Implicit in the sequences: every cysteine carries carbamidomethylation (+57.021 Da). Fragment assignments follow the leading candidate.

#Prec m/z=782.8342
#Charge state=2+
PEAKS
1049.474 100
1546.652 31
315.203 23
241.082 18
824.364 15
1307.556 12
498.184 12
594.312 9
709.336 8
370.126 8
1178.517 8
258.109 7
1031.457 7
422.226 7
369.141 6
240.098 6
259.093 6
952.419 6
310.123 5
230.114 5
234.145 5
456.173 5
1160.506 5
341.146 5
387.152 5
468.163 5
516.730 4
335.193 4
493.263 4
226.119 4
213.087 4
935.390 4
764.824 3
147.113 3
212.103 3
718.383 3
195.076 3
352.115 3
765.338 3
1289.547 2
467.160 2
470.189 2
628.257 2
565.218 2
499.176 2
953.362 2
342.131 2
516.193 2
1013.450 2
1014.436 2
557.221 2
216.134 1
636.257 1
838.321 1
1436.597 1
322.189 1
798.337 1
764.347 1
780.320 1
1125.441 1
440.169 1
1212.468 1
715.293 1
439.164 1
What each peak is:
147.113  y1 +K
234.145  y2 +S
335.193  y3 +T
422.226  y4 +S
493.263  y5 +A
594.312  y6 +T
709.336  y7 +D
824.364  y8 +D
952.419  y9 +Q
1049.474  y10 +P
1178.517  y11 +E
1307.556  y12 +E
1436.597  y13 +E
258.109  b2 +QE
387.152  b3 +E
516.193  b4 +E
216.134  y2-18
935.390  y9-17
1031.457  y10-18
516.730  y10-17(2+)
1160.506  y11-18
1289.547  y12-18
240.098  b2-18
241.082  b2-17
369.141  b3-18
370.126  b3-17
498.184  b4-18
838.321  b7-18
1125.441  b10-18
1212.468  b11-18
230.114  a2
226.119  internal PQ
259.093  internal EE
341.146  internal PQD
456.173  internal PQDD
470.189  internal EPQD
557.221  internal PQDDT
628.257  internal PQDDTA
Leading candidate: QEEEPQDDTASTSK
Chance of being right: 0.99
Competing matches: none close
Modified residues: none; Elemental formula: C61H97N17O31; Calculated monoisotopic mass: 1563.6536 Da; Matched intensity: 73%; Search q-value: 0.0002; Observed mass: 1563.654 Da

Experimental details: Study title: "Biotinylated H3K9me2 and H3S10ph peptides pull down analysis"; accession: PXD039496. The origin of the sample is Mus musculus. Digestion of the proteins employed trypsin. Instrument = Orbitrap Fusion Lumos. Peaks come from MaxQuant's processed lists, in which most multiply charged fragments are given as 1+.